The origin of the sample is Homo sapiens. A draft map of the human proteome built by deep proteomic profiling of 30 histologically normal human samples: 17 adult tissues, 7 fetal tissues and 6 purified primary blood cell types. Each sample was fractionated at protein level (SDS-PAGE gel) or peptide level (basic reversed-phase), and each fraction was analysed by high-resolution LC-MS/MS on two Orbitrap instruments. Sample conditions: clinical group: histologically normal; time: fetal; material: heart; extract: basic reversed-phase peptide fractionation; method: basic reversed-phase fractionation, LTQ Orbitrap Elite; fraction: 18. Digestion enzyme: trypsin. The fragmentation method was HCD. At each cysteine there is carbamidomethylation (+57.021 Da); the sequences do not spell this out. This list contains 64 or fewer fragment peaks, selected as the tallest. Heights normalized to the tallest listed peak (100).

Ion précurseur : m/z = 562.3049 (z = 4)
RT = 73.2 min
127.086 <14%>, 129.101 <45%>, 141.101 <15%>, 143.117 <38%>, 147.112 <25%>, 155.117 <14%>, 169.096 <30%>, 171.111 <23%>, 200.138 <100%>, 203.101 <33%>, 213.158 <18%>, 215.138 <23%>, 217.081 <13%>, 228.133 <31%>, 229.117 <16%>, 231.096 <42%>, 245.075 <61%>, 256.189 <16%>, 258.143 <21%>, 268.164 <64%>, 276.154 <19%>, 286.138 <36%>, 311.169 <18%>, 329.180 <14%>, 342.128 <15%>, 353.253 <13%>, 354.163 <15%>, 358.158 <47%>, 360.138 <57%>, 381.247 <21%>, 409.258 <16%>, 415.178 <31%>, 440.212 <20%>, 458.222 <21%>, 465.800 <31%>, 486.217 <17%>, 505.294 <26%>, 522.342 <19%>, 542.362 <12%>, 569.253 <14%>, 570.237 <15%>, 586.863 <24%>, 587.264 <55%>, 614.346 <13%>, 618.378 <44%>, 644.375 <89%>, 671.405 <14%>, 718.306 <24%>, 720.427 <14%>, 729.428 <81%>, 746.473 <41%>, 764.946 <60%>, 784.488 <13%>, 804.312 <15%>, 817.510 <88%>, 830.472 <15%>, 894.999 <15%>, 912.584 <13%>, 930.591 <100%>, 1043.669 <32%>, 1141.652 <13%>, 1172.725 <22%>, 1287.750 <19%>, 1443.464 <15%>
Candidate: NLTEEMAGLDEIIAKLTKEK [high]
Formula: C97H168N24O34S; Theoretical neutral mass: 2245.1875 Da; Precursor error: +1.3 ppm; Intensity explained: 82%; Bonds covered: 16 of 19; Residues whose order the peaks leave open: N1-L2, G8-L9, T17-K18
Marked peaks: y1 (147.112), y2 (276.154), y4 (505.294), y5 (618.378), y6 (746.473), y7 (817.510), y7^2 (409.258), y8 (930.591), y8^2 (465.800), y9 (1043.669), y9^2 (522.342), y10 (1172.725), y10^2 (586.863), y11 (1287.750), y11^2 (644.375), y13^2 (729.428), y14^2 (764.946), y15^2 (830.472), b2 (228.133), b3 (329.180), b4 (458.222), b5 (587.264), b6 (718.306), y1-H2O (129.101), y2-H2O (258.143), y8-H2O (912.584), y13-H2O^2 (720.427), b3-H2O (311.169), b4-H2O (440.212), b5-H2O (569.253), b5-NH3 (570.237), a2 (200.138), internal-GL-CO (143.117), internal-GL (171.111), internal-TE-CO (203.101), internal-LT (215.138), internal-DE-CO (217.081), internal-LD (229.117), internal-TE (231.096), internal-DE (245.075), internal-GLD (286.138), internal-TEE-H2O (342.128), internal-LDE (358.158), internal-TEE (360.138), internal-GLDE (415.178)